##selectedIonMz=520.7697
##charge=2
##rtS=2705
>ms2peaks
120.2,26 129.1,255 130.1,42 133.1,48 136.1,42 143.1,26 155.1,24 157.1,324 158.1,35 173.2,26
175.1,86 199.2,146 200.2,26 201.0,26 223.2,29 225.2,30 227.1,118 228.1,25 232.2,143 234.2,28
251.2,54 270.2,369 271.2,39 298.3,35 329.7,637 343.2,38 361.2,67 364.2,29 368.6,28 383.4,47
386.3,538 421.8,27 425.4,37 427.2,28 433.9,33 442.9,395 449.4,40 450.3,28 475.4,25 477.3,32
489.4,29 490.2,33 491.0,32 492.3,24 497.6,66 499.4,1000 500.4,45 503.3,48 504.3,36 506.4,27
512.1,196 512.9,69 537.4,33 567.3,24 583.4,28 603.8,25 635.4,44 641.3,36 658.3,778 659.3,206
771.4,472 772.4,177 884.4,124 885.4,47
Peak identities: a1 = 129.1; b1 = 157.1; y1 = 175.1; y2 = 232.2; b2 = 270.2; y5²⁺ = 329.7; y3-H2O = 343.2; y3 = 361.2; b3 = 383.4; y6²⁺ = 386.3; y7²⁺ = 442.9; a4 = 492.3; y5-NH3 = 641.3; y5 = 658.3; y5 isotope = 659.3; y6 = 771.4; y6 isotope = 772.4; y7 = 884.4; y7 isotope = 885.4
Putative peptide: [Carbamyl]-LLLHC[Carbamidomethyl]EGR
Confidence: 90%
PTMs: carbamylation on the N-terminus and carbamidomethylation on C5
Chemical formula: C43H73N15O13S
Calculated monoisotopic mass: 1039.5233 Da
Error: +1.5 ppm
Backbone bonds with an ion: 6 of 7
Protein match: Cell adhesion molecule 3 (Cadm3, Q99N28)
Protein positions: 248-255

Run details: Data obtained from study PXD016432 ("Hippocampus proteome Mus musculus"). The sample derives from Mus musculus. enzyme=trypsin. The instrument was Orbitrap Fusion ETD, and the fragmentation method was HCD. The fragment scans are low resolution (about ±0.5 m/z).